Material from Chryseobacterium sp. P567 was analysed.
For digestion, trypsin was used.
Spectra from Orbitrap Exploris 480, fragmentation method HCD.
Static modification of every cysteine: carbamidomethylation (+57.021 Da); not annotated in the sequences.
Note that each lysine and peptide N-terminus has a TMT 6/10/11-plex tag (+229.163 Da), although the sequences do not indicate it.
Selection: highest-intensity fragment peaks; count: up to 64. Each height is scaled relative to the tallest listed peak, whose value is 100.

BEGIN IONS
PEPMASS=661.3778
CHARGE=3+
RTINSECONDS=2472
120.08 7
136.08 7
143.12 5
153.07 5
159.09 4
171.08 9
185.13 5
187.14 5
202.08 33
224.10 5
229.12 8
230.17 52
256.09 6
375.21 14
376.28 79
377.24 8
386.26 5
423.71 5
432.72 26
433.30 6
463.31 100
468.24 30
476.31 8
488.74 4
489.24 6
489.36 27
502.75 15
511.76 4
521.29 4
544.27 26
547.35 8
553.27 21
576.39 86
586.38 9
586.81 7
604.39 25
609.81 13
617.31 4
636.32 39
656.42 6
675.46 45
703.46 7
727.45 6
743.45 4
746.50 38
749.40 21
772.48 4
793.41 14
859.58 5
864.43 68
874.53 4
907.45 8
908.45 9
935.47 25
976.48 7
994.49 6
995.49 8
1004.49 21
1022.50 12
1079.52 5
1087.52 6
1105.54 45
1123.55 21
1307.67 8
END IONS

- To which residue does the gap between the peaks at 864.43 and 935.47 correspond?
  The separation is 71.04, consistent with alanine (A) at residue mass 71.04.

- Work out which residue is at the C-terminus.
  Lysine, i.e. K.

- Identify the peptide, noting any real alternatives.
  FGSDLDASTLAVISK
Match confidence: 99%
Alternatives: none

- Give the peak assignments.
  y2 463.31
y3 576.39
y1 376.28
b6 864.43
cleaved tag 230.17
y4 675.46
b9-H2O 1105.54
b4 636.32
y5 746.50
b7 935.47
b9 1123.55
b5 749.40
b8-H2O 1004.49
b8 1022.50
b1 377.24
int. DL 229.12
b11 1307.67
immonium F 120.08
y6 859.58
int. LA 185.13
b3 521.29

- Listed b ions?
  b1, b3, b4, b5, b6, b7, b8, b9 and b11.

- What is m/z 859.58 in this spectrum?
  The annotation at m/z 859.58 is y6, which stands for the last 6 residues (LAVISK), charge 1+.